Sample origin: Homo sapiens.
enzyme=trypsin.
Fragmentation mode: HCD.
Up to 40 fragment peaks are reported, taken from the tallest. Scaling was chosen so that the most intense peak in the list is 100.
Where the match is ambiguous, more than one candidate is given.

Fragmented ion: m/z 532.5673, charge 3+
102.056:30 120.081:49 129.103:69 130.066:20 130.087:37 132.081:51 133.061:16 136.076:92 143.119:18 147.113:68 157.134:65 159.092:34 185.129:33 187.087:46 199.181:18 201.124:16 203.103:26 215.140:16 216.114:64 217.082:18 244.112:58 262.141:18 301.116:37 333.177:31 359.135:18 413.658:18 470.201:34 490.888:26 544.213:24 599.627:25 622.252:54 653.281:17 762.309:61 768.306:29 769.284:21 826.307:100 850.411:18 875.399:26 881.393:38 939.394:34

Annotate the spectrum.
147.11 y1 +K, 333.18 y3 +GE, 622.25 y5 +C(+57.02)E, 769.28 y6 +M(+15.99), 826.31 y7 +G, 413.66 y7^2, 939.39 y8 +L, 470.20 y8^2, 244.11 b2 +GW, 359.14 b3 +D, 544.21 b5 +QG, 129.10 y1-H2O, 130.09 y1-NH3, 762.31 y7-CH4SO, 875.40 y8-CH4SO, 216.11 a2, 301.12 internal DQG, 102.06 Imm-E, 159.09 Imm-W

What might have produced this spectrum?
GWDQGLLGM(+15.99)C(+57.02)EGEK, probability 99%

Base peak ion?
The ion observed at m/z 826.307 is y7. It represents the last 7 residues (GMCEGEK), charge 1+.

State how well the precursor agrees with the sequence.
m/z (calc) = 532.5658; error = +2.8 ppm.

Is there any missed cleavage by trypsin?
No missed sites.

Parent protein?
Peptidyl-prolyl cis-trans isomerase FKBP2 (FKBP2, P26885), residues 88 to 101.